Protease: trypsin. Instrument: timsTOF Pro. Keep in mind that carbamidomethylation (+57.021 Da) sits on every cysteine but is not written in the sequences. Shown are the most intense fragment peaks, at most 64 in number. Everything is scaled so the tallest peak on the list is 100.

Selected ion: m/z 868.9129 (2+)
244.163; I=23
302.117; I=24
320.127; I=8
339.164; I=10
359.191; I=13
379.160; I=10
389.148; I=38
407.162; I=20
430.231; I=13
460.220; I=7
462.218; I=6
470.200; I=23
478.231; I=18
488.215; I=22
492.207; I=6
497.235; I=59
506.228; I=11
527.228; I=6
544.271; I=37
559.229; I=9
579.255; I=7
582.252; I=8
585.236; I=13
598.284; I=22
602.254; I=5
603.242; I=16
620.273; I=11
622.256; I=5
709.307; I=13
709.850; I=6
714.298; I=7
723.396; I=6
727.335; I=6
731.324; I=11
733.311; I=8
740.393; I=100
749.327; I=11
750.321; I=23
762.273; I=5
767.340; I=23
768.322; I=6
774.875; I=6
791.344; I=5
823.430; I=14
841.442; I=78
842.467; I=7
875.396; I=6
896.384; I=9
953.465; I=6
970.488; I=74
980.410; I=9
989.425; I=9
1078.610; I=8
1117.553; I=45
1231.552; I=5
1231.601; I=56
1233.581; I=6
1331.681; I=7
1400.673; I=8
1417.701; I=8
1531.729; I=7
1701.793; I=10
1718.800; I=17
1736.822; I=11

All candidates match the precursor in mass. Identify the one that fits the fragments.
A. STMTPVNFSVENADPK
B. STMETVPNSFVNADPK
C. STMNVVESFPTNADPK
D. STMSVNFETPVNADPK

D.

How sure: firm
Peak labels:
244.16  y2
359.19  y3
430.23  y4
544.27  y5
740.39  y7
841.44  y8
970.49  y9
1117.55  y10
1231.60  y11
1417.70  y13
774.88  y14^2
320.13  b3
407.16  b4
506.23  b5
620.27  b6
767.34  b7
896.38  b8
823.43  y8-18
953.47  y9-17
1400.67  y13-17
1531.73  y14-17
302.12  b3-18
389.15  b4-18
488.22  b5-18
602.25  b6-18
603.24  b6-17
749.33  b7-18
750.32  b7-17
980.41  b9-17
478.23  a5
1736.82  precursor
492.21  internal NFET
497.24  internal PVNAD